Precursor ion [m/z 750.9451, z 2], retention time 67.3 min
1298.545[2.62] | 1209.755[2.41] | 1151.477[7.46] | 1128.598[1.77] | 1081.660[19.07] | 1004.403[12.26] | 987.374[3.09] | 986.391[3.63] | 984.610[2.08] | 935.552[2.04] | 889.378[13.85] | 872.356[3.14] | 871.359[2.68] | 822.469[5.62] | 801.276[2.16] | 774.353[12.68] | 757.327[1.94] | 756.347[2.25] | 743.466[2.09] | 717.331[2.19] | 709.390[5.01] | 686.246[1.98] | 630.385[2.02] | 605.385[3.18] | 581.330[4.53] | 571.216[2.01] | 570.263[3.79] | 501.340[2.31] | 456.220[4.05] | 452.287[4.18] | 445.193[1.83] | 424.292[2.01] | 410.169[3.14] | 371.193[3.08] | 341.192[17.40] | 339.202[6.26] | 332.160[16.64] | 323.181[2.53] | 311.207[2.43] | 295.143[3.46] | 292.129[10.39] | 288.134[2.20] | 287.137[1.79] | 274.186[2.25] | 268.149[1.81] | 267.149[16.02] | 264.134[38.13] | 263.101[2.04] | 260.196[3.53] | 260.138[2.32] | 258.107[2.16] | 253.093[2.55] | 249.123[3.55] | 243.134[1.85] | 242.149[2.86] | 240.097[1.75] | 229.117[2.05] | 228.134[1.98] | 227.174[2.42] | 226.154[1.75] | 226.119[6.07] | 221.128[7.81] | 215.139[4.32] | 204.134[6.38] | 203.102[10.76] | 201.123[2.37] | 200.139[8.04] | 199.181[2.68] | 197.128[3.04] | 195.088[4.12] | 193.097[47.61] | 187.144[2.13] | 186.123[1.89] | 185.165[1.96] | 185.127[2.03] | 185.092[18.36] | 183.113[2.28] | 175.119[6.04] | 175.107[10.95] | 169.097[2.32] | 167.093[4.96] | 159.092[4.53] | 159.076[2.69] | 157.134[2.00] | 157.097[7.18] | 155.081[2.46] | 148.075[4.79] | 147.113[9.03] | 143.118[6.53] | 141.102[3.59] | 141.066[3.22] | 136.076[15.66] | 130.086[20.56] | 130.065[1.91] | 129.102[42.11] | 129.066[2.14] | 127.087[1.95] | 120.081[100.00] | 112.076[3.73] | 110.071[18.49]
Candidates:
1) [+57.0215]-YAKPGALLEQLLK - likely
Identified fragments: a1 = 193.097 | y1-H2O = 129.102 | a2 = 264.134 | y1-NH3 = 130.086 | y10 = 1081.660 | imm Y = 136.076 | b2 = 292.129 | y1 = 147.113 | internal-PGAL = 339.202 | internal-PGA = 226.119 | internal-PGALLE = 581.330 | internal-PGALL = 452.287 | y2 = 260.196 | y11 2+ = 605.385 | internal-LEQ = 371.193 | internal-GAL = 242.149 | y11 = 1209.755 | y4 = 501.340 | y6 = 743.466 | y9 = 984.610 | y5 = 630.385 | b10 = 1128.598

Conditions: The sample was prepared from Escherichia coli. The protease used was trypsin. Instrument: Q Exactive, HCD.